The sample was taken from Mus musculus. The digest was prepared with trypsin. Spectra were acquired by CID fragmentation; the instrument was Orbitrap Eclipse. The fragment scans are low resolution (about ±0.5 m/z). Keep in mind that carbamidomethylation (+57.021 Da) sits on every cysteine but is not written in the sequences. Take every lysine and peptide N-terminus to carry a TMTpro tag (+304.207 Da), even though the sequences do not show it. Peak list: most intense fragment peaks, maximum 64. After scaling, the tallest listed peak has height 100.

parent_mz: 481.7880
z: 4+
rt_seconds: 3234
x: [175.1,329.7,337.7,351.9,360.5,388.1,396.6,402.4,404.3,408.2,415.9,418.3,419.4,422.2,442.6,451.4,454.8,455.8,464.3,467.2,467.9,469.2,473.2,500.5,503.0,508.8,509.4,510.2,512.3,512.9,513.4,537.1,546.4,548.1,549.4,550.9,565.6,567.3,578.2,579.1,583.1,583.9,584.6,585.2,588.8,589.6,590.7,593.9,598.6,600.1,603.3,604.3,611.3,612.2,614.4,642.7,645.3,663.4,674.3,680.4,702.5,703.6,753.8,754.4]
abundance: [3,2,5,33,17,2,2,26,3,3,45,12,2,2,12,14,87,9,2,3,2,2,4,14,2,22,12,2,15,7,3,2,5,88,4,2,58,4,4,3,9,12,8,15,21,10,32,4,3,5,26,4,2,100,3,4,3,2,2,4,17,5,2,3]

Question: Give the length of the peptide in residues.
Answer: Peptide length = 11 residues.

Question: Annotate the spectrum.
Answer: y1 175.1; y5++ 454.8; y6++ 512.3; y7++ 548.1; y8++ 612.2; y9++ 680.4; b1 418.3; b2 565.6; b3 702.5; b3++ 351.9; b4++ 415.9; b5++ 451.4; b6++ 508.8; b5-H2O++ 442.6; b1 iso1 419.4

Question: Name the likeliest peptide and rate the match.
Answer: IFHQADTSLKR (99%)

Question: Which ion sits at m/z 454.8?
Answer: m/z 454.8, ion y5++, the last 5 residues (TSLKR), charge 2+.

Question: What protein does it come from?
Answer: Long-chain-fatty-acid--CoA ligase 6 (Acsl6, Q91WC3), residues 377 to 387.

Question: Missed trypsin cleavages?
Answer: The missed-cleavage count is 1, with no cut after K10.

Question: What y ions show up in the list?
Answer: y1, y5, y6, y7, y8 and y9.